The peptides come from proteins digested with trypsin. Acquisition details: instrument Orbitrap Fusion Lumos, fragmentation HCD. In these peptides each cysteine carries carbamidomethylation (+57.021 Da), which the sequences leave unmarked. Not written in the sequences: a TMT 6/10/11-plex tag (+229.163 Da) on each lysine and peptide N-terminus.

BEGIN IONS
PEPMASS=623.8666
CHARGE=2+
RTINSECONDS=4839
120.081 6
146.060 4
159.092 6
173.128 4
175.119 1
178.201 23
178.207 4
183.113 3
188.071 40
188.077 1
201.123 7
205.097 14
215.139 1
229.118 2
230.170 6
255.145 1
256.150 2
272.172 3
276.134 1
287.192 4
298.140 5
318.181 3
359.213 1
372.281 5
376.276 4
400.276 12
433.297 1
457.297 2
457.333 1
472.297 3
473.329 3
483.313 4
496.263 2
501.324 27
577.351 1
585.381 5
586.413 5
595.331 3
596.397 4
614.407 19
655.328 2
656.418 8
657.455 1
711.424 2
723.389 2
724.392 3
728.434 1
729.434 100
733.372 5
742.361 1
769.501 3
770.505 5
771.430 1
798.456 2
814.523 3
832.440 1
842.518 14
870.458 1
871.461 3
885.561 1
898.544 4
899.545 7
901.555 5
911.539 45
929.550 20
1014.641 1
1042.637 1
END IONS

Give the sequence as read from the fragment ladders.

Precursor (2+) at m/z 623.8666: neutral mass 1245.719 Da.

The b-ion series, read from the N-terminus, with a start of 1.007 (one proton):
b1 287.192: +286.185 = G with the terminal +229.16
b2 400.276: +113.084 = L/I
b3 501.324: +101.048 = T
b4 614.407: +113.083 = L/I
b5 729.434: +115.027 = D
b6 842.518: +113.084 = L/I
b7 929.550: +87.032 = S
b8 1042.637: +113.087 = L/I
Delta (MH+ - H2O - last b): 186.08 = W

Calculated mass 1245.717 Da; matched peptide GITIDISLW. The masses do not tell L from I, so that choice is not read from the ladders.

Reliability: confident, 99%
Annotation:
205.097 → y1
318.181 → y2
287.192 → b1
400.276 → b2
501.324 → b3
614.407 → b4
729.434 → b5
842.518 → b6
929.550 → b7
1042.637 → b8
483.313 → b3-H2O
596.397 → b4-H2O
711.424 → b5-H2O
911.539 → b7-H2O
372.281 → a2
473.329 → a3
586.413 → a4
814.523 → a6
901.555 → a7
1014.641 → a8
173.128 → int. IS-CO
183.113 → int. IS-H2O
201.123 → int. IS
215.139 → int. IT
229.118 → int. ID
159.092 → immonium W
230.170 → cleaved tag